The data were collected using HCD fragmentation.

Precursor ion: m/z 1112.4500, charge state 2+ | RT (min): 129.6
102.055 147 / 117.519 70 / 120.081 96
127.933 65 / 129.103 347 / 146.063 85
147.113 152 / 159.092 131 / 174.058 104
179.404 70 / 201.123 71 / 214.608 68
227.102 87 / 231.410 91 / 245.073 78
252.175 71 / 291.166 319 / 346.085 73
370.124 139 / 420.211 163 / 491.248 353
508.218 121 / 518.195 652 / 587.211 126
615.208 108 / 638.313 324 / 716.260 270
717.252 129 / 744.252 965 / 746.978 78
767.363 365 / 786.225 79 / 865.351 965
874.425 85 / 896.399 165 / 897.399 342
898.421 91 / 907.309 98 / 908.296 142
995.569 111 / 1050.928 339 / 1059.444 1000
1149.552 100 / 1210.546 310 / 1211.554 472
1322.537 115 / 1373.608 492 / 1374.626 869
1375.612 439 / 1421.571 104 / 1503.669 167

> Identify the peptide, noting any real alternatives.
1. TMEDMNEYSNIEEFAEGSK: 90%

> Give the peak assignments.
[(1373.608, "y12"), (767.363, "y7"), (491.248, "y5"), (129.103, "y1-18"), (638.313, "y6"), (291.166, "y3"), (1210.546, "y11"), (896.399, "y8"), (420.211, "y4"), (147.113, "y1"), (102.055, "E immonium"), (120.081, "F immonium")]

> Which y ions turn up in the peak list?
y1, y3, y4, y5, y6, y7, y8, y11 and y12.